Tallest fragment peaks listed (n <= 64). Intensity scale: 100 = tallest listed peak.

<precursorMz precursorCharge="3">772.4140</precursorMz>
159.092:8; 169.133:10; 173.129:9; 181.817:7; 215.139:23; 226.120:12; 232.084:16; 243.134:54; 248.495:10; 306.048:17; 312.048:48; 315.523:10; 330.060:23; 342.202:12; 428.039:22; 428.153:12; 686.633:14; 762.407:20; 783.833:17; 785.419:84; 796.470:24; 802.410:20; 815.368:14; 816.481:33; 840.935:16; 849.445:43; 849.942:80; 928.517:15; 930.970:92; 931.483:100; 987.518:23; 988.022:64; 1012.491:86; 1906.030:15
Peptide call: ELVIYQGLNAALLDGRWNNR (confidence 0.90)
Mods: none; Molecular formula: C103H163N31O30; Calculated mass: 2314.2182 Da; Bonds covered: 6 of 19; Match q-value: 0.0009; Protein match: Vitamin B12 receptor (CCNA_01826, A0A0H3C7I0); Residues: 275-294; Observed mass: 2314.220 Da; Residues the ladder does not order: E1-L2, G7-D14, G15-R20
Marked peaks:
159.092:8 (immonium W); 169.133:10 (unassigned); 173.129:9 (unassigned); 181.817:7 (unassigned); 215.139:23 (a2+); 226.120:12 (unassigned); 232.084:16 (unassigned); 243.134:54 (b2+); 248.495:10 (unassigned); 306.048:17 (unassigned); 312.048:48 (unassigned); 315.523:10 (unassigned); 330.060:23 (unassigned); 342.202:12 (b3+); 428.039:22 (unassigned); 428.153:12 (unassigned); 686.633:14 (unassigned); 762.407:20 (unassigned); 783.833:17 (unassigned); 785.419:84 (y14++); 796.470:24 (unassigned); 802.410:20 (y6+); 815.368:14 (unassigned); 816.481:33 (unassigned); 840.935:16 (y15-NH3++); 849.445:43 (y15++); 849.942:80 (y15++ isotope); 928.517:15 (unassigned); 930.970:92 (y16++); 931.483:100 (unassigned); 987.518:23 (y17++); 988.022:64 (unassigned); 1012.491:86 (unassigned); 1906.030:15 (unassigned)

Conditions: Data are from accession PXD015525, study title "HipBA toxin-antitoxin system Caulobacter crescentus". The sample under study is from Caulobacter vibrioides NA1000. The study examines three hipBA toxin-antitoxin modules in Caulobacter crescentus and their role in antibiotic persistence and phosphorylation of aminoacyl-tRNA synthetases. These runs are an initial phosphoproteome of unstressed wild-type NA1000 in exponential growth, analysed as strong cation exchange fractions enriched for phosphopeptides. The sample: strain: NA1000; material: cells; genotype: wild type; time: exponential phase; medium: PYE; extract: SCX fraction, IMAC phosphopeptide enrichment. Proteins were subjected to digestion with trypsin. MS/MS on Q Exactive, fragmentation by HCD.